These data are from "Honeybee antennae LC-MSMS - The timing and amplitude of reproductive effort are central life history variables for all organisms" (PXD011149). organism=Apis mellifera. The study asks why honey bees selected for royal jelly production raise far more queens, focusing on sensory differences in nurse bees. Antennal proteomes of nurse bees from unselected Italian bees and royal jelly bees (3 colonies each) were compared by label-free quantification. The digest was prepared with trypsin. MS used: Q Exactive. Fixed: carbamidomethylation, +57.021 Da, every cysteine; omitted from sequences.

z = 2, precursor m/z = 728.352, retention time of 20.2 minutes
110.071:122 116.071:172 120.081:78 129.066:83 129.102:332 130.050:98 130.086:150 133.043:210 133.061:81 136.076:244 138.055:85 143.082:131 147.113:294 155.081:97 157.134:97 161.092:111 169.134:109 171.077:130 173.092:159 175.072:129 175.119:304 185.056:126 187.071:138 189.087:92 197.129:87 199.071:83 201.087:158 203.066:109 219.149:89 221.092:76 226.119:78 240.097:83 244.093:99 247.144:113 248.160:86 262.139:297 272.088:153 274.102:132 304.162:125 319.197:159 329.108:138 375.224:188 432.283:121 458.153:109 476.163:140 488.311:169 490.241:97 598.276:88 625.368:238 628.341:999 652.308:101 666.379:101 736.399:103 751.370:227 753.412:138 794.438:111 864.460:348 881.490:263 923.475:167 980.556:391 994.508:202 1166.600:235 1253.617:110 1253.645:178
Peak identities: {"147.113": "y1", "262.139": "y2", "375.224": "y3", "488.311": "y4", "625.368": "y5", "753.412": "y6", "881.490": "y7", "980.556": "y8", "1166.600": "y10", "1253.645": "y11", "203.066": "b2", "476.163": "b5", "129.102": "y1-H2O", "130.086": "y1-NH3", "736.399": "y6-NH3", "864.460": "y7-NH3", "185.056": "b2-H2O", "272.088": "b3-H2O", "329.108": "b4-H2O", "458.153": "b5-H2O", "175.072": "a2", "274.102": "int. SGE", "110.071": "imm H"}
Likeliest peptide: DSSGEVQQHLLDK, probability 90%
Modifications: none
Formula: C60H98N18O24
Monoisotopic mass: 1454.7001 Da
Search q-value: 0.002
Species: Apis mellifera
Order taken from the database: D1-S2, G4-E5